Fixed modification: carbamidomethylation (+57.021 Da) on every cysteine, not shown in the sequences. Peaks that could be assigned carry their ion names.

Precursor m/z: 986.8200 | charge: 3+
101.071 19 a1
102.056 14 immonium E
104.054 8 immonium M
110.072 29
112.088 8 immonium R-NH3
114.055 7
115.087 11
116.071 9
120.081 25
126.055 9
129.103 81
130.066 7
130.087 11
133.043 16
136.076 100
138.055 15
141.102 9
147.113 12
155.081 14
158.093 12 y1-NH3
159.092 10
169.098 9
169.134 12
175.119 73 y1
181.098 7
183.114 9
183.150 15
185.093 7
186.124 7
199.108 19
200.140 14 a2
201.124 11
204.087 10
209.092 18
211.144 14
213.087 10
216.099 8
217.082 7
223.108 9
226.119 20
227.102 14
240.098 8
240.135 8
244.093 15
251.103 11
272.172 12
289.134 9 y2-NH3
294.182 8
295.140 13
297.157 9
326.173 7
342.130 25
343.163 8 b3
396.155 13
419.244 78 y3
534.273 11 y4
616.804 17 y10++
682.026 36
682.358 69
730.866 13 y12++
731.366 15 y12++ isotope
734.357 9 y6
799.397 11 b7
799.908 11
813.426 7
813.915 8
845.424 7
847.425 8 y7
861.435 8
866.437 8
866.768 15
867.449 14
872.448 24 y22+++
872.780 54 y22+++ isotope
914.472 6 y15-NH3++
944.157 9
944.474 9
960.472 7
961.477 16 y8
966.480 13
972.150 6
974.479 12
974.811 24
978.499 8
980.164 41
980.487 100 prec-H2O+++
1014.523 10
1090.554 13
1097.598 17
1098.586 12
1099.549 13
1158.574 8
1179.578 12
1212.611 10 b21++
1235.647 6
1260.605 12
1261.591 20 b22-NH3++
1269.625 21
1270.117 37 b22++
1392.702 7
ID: QVDQLTNDKARVEVERDNLAEDIMR isolated at M+1 (80%) or QVDQLTN(deam)DKARVEVERDNLAEDIMR (5%)
The 1 Da shift has two readings: isotope or deamidation.
Organism: Homo sapiens; Observed mass: 2957.438 Da (M+1 peak)

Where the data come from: Organism of origin: Homo sapiens. Sample details: material: peripheral blood mononuclear cells; treatment: inflammatory stimulation plus dexamethasone; extract: nuclear proteins; method: Q Exactive LC-MS/MS. Digestion enzyme: trypsin. Precursor fragmentation: HCD.